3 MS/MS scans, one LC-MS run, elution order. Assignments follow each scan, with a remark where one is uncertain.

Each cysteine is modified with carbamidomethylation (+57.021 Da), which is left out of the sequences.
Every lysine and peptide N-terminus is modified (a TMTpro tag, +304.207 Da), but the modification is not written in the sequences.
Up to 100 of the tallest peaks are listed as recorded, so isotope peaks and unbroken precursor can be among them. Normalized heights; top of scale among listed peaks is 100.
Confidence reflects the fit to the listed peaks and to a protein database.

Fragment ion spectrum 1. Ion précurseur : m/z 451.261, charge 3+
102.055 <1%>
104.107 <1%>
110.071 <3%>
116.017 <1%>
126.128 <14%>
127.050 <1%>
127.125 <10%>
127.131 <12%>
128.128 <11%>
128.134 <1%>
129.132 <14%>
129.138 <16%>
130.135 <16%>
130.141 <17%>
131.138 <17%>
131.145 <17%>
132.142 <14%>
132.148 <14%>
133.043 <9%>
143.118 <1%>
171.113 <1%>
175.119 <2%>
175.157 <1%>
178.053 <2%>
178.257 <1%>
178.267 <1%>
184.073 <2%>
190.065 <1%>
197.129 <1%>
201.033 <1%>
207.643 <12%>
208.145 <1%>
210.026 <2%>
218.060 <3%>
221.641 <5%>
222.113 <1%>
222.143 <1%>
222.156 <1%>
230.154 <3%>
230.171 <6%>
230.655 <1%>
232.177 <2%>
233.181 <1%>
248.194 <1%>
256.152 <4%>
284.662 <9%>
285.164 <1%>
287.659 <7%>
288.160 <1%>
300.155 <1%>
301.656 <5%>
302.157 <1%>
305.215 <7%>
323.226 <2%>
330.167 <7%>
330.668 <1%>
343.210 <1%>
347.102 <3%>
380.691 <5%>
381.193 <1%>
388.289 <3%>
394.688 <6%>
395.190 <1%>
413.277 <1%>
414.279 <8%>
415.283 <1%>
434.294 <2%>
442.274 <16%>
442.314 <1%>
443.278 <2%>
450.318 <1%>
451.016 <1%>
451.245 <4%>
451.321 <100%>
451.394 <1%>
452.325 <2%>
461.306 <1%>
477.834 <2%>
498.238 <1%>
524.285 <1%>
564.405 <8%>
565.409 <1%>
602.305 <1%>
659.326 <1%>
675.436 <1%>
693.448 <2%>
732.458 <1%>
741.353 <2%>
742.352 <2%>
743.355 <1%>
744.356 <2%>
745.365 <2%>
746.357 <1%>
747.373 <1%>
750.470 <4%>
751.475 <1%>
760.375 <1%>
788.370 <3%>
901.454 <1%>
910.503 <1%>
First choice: unassigned

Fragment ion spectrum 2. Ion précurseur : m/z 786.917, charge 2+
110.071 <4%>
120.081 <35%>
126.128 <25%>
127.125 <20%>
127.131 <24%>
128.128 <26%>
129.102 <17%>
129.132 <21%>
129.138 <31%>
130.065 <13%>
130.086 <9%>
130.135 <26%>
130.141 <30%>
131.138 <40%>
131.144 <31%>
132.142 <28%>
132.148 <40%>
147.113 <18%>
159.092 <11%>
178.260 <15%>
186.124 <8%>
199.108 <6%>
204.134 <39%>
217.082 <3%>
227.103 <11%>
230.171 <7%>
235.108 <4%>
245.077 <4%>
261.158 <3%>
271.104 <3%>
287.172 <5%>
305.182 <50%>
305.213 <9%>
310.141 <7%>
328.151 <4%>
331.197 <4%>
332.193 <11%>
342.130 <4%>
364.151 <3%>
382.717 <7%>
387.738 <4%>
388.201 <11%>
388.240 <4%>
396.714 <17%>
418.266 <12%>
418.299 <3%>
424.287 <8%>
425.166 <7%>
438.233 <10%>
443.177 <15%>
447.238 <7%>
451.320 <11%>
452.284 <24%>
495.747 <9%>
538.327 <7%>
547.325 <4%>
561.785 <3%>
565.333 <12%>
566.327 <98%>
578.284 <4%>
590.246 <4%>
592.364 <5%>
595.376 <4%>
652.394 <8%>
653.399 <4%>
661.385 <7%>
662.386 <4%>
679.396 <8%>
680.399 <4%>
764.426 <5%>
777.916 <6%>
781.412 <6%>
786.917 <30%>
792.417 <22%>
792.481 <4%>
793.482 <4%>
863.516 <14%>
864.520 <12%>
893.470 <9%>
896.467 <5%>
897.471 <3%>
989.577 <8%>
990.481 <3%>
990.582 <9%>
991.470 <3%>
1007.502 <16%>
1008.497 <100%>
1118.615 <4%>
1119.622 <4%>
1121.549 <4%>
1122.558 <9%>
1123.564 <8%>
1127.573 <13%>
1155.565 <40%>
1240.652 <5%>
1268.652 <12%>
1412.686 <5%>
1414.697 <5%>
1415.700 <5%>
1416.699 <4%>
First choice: no confident match
A peptide near this m/z would explain some peaks: TSVSLAWSVPEDEGGSK [z=3] - y1 451.320, b3 592.364, y3 595.376, y4 652.394, b4 679.396, b5 792.481, b6 863.516, y6 896.467, y8 1122.558

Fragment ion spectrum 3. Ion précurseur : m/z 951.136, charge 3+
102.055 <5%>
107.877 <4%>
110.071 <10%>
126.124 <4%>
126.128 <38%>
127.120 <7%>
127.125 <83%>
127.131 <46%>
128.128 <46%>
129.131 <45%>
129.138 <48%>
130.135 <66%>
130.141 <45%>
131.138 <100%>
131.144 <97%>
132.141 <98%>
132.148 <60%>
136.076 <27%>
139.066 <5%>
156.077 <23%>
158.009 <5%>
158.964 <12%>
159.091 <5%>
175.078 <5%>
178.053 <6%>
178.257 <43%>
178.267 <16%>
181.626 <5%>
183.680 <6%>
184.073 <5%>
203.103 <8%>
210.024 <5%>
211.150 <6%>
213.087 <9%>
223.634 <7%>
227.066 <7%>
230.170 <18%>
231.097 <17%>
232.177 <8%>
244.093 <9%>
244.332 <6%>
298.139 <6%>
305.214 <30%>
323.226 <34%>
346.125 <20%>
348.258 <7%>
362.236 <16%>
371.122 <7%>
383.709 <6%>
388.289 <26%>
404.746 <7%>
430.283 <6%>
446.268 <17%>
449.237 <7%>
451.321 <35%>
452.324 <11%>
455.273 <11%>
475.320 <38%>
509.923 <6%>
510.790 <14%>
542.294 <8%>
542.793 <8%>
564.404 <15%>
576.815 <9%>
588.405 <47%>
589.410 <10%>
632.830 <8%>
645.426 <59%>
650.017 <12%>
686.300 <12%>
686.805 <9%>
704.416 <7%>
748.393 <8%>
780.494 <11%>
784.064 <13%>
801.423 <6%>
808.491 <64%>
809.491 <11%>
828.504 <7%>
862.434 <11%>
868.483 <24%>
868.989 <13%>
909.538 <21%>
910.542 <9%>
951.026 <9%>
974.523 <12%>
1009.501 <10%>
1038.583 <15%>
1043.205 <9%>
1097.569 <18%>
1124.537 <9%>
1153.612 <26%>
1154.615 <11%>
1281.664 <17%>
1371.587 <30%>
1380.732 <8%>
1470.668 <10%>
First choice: no reliable match

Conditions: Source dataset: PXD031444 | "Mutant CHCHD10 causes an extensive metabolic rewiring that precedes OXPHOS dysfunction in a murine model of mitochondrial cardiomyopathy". Organism of origin: Mus musculus. The sample: material: heart. The sample was digested using trypsin. Which instrument and fragmentation? Orbitrap Fusion Lumos and HCD.